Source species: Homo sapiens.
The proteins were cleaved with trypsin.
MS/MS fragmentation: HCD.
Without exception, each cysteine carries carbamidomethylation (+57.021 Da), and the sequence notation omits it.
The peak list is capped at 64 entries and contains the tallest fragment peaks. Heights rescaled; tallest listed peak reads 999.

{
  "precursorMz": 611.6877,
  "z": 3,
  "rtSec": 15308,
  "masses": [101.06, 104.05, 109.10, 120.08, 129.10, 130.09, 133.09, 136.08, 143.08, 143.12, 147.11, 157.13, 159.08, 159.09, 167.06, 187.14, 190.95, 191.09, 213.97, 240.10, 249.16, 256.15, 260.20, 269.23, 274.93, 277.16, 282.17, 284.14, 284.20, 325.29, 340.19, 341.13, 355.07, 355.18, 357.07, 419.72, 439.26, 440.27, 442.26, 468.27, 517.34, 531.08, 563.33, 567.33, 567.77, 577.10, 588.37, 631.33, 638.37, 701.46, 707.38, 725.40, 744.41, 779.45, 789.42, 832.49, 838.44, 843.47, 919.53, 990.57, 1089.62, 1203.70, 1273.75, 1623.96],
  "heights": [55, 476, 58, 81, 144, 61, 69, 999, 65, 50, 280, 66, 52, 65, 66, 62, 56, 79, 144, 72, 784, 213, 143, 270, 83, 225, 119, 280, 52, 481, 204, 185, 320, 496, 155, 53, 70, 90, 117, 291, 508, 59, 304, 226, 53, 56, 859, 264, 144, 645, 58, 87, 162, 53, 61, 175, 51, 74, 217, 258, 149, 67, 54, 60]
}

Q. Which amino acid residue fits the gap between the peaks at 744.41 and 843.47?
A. The gap amounts to 99.06; the matching residue is valine (V) at residue mass 99.07.

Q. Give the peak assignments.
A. 147.11 -> y1 | 260.20 -> y2 | 187.14 -> y3 2+ | 517.34 -> y5 | 588.37 -> y6 | 701.46 -> y7 | 832.49 -> y8 | 919.53 -> y9 | 990.57 -> y10 | 1273.75 -> y13 | 277.16 -> b2 | 631.33 -> b5 | 744.41 -> b6 | 843.47 -> b7 | 129.10 -> y1-H2O | 130.09 -> y1-NH3 | 249.16 -> a2 | 159.08 -> int(AS) | 256.15 -> int(PW-CO) | 284.14 -> int(PW) | 284.20 -> int(ALV) | 355.18 -> int(PWA) | 567.33 -> int(PWALV) | 638.37 -> int(PWALVA) | 104.05 -> immonium M | 136.08 -> immonium Y | 159.09 -> immonium W

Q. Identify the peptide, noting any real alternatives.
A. YLPWALVASMLAGSLLK - 99%